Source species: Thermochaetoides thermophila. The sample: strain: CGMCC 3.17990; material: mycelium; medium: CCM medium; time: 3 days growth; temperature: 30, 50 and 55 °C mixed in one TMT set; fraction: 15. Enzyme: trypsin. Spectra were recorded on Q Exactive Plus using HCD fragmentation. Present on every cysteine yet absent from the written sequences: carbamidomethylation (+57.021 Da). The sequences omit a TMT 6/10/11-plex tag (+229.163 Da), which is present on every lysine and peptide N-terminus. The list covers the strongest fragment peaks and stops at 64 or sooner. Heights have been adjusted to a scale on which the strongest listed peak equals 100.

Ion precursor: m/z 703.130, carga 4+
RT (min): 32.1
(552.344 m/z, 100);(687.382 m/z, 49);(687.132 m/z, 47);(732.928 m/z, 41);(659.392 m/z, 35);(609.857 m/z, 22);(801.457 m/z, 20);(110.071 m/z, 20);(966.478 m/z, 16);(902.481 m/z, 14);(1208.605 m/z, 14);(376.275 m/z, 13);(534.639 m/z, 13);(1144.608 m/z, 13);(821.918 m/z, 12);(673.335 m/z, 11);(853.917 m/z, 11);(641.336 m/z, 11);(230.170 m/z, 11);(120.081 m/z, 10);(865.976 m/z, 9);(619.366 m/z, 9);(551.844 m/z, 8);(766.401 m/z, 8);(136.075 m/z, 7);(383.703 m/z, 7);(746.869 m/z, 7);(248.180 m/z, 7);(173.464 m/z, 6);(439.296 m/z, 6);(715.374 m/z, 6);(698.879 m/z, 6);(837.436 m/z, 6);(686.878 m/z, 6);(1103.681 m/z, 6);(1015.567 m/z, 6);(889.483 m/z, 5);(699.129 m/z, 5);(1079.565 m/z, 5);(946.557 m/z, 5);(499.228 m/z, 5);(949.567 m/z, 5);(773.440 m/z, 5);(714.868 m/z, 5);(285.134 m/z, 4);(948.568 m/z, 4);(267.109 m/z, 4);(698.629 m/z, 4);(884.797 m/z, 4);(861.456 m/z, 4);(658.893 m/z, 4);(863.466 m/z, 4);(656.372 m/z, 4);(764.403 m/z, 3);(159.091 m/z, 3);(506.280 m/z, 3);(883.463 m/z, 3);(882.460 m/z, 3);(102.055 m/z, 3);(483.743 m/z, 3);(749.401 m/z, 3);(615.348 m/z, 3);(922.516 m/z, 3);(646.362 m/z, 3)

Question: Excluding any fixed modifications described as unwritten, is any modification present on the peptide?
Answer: Yep: oxidation on M4.

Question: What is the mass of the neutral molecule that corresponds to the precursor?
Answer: A neutral mass of 2808.491 Da follows from (m/z − 1.00728) × 4.

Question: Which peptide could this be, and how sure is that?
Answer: EFLM[Oxidation]AEIEHFVDPESGKK
P(correct): 99%

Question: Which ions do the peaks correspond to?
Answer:
* 376.275 = y1
* 439.296 = y4++
* 1103.681 = y6
* 552.344 = y6++
* 609.857 = y7++
* 659.392 = y8++
* 732.928 = y9++
* 801.457 = y10++
* 534.639 = y10+++
* 865.976 = y11++
* 922.516 = y12++
* 615.348 = y12+++
* 506.280 = b2
* 619.366 = b3
* 766.401 = b4
* 837.436 = b5
* 966.478 = b6
* 1079.565 = b7
* 1208.605 = b8
* 673.335 = b9++
* 746.869 = b10++
* 853.917 = b12++
* 773.440 = b5-CH4SO
* 902.481 = b6-CH4SO
* 1015.567 = b7-CH4SO
* 1144.608 = b8-CH4SO
* 687.132 = parent-CH4SO++++
* 698.629 = parent-H2O++++
* 698.879 = parent-NH3++++
* 267.109 = EH internal
* 285.134 = HF internal
* 499.228 = HFVD internal
* 102.055 = Imm-E
* 110.071 = Imm-H
* 120.081 = Imm-F
* 230.170 = intact tag
* 687.382 = parent-CH4SO++++ iso1
* 699.129 = parent-NH3++++ iso1

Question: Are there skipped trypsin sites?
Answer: 1, C-terminal to K17.

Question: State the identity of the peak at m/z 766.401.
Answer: The annotation at m/z 766.401 is b4, which stands for the first 4 residues (EFLM), charge 1+.

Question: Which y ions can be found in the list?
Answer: y1, y4, y6, y7, y8, y9, y10, y11 and y12.

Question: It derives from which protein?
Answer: glycine--tRNA ligase (CTHT_0023340, G0S4S3, Chaetomium thermophilum), residues 267 to 284.